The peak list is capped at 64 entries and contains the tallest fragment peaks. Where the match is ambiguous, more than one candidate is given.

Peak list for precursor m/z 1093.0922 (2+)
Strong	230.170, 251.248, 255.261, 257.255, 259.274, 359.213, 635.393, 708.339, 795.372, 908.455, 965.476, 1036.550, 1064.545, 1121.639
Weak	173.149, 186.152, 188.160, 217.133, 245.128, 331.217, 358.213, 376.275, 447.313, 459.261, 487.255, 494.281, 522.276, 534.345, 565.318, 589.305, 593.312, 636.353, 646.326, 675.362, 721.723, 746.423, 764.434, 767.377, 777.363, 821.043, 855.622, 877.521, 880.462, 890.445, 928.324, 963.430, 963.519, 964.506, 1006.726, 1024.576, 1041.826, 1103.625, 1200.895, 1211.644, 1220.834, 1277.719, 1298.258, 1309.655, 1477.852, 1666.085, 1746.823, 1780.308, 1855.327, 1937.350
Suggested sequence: (tmt)-EYADSLGVPFLETSAK(tmt)
Certainty: 99%
Other possibilities: none found
PTMs: a TMT 6/10/11-plex tag on the N-terminus and a TMT 6/10/11-plex tag on K16
Molecular formula: C94[13C]8H159N19[15N]2O31
Bonds covered: 14 of 15
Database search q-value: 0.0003
Protein: Ras-related protein Rab-1A (MGAL_10B072540, A0A8B6HND2)
Taxon: Mytilus galloprovincialis
Explained peaks: 376.275: y1; 447.313: y2; 534.345: y3; 635.393: y4; 764.434: y5; 877.521: y6; 1121.639: y8; 1277.719: y10; 1477.852: y12; 359.213: b1; 522.276: b2; 593.312: b3; 708.339: b4; 795.372: b5; 908.455: b6; 965.476: b7; 1064.545: b8; 746.423: y5-H2O; 1103.625: y8-H2O; 777.363: b5-H2O; 890.445: b6-H2O; 331.217: a1; 494.281: a2; 565.318: a3; 767.377: a5; 880.462: a6; 1036.550: a8; 217.133: internal PF-CO; 245.128: internal PF; 358.213: internal PFL; 487.255: internal PFLE; 230.170: tag ion

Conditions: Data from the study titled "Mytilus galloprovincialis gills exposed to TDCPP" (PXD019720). The sample originates from Mytilus galloprovincialis. Recorded for this sample: run type: fraction series; material: gills; mixed conditions: control, solvent control (acetone) and TDCPP 10 µg/L at 7 and 28 days; extract: high pH reversed-phase peptide fraction; fraction: fraction 4. Protein digestion was performed with trypsin. The peptides were measured on LTQ Orbitrap Elite.